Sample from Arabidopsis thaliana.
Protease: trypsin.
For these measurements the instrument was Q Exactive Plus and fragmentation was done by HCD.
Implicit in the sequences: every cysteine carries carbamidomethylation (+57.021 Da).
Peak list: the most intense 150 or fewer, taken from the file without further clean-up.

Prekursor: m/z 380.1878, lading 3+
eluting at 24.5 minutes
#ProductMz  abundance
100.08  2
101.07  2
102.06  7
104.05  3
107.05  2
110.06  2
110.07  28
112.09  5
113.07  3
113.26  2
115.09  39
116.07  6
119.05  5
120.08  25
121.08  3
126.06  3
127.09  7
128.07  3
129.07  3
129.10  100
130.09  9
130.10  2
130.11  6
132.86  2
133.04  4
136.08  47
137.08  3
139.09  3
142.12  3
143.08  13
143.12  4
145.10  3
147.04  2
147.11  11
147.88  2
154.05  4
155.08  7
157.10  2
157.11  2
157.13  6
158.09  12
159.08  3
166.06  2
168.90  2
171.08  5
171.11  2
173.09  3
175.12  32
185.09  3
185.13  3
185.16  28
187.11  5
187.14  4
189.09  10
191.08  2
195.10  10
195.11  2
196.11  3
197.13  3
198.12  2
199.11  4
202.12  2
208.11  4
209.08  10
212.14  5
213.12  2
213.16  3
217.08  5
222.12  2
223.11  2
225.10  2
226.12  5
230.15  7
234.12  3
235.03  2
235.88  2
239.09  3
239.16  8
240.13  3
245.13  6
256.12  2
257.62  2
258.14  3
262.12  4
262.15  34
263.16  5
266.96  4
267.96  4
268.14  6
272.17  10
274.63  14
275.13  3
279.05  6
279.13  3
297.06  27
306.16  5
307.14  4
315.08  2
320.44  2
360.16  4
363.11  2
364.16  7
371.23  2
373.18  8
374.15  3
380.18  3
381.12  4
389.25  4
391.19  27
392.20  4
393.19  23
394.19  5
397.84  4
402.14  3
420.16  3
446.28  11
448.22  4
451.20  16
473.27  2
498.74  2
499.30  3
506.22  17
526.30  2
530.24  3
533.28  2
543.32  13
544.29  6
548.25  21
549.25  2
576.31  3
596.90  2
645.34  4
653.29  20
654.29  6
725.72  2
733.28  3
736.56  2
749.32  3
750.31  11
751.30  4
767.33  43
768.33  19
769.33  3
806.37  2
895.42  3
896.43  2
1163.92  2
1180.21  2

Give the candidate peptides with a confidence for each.
AATKNFDESR, almost certain

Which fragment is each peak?
imm. E at 102.06; imm. R-17 at 112.09; a2 at 115.09; imm. F at 120.08; imm. F M+1 at 121.08; b2 at 143.08; y1-18 at 157.11; y1-17 at 158.09; y1 at 175.12; b3-18 at 226.12; y2-17 at 245.13; y2 at 262.15; y2 M+1 at 263.16; y3-18 at 373.18; y3 at 391.19; y3 M+1 at 392.20; y7^2 at 448.22; y8^2 at 498.74; y4 at 506.22; y5 at 653.29; y5 M+1 at 654.29; y6-18 at 749.32; y6-17 at 750.31; y6 at 767.33; y6 M+1 at 768.33; y6 M+2 at 769.33; y7 at 895.42

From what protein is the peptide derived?
Receptor-like protein kinase FERONIA (FER, Q9SCZ4), residues 531 to 540; number of other genes with the same peptide: 4.